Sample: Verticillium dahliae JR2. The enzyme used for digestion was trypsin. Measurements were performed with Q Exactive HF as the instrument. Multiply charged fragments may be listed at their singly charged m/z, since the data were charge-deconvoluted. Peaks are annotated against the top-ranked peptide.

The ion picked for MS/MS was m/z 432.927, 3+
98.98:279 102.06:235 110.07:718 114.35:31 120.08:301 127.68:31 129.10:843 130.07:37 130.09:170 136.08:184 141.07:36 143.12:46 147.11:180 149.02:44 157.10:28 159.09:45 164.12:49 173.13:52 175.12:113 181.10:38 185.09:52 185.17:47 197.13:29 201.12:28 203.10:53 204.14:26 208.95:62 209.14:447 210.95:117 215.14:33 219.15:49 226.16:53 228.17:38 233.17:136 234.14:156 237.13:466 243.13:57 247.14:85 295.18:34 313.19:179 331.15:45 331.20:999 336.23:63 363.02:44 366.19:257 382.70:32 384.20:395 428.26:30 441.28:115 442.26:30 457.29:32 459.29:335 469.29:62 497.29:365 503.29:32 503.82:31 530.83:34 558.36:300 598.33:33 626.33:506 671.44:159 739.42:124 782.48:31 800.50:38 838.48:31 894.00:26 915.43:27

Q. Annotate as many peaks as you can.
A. 147.11 = y1 | 234.14 = y2 | 331.20 = y3 | 459.29 = y4 | 558.36 = y5 | 671.44 = y6 | 336.23 = y6^2+ | 457.29 = y8^2+ | 530.83 = y9^2+ | 237.13 = b2 | 384.20 = b3 | 497.29 = b4 | 626.33 = b5 | 739.42 = b6 | 838.48 = b7 | 129.10 = y1-18 | 130.09 = y1-17 | 313.19 = y3-18 | 157.10 = y3-18^2+ | 441.28 = y4-18 | 442.26 = y4-17 | 782.48 = y7-18 | 366.19 = b3-18 | 209.14 = a2 | 469.29 = a4 | 598.33 = a5 | 185.09 = internal PS | 215.14 = internal LE-28 | 219.15 = internal VF-28 | 226.16 = internal KP | 228.17 = internal VK | 243.13 = internal LE | 247.14 = internal VF | 503.29 = internal FLEL | 102.06 = E immonium | 110.07 = H immonium | 120.08 = F immonium

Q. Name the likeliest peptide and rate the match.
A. HVFLELVKPSK
Reliability: 0.99

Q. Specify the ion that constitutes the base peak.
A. Assignment for m/z 331.20: y3, i.e. the last 3 residues (PSK), charge 1+.

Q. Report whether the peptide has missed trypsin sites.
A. Count: 0.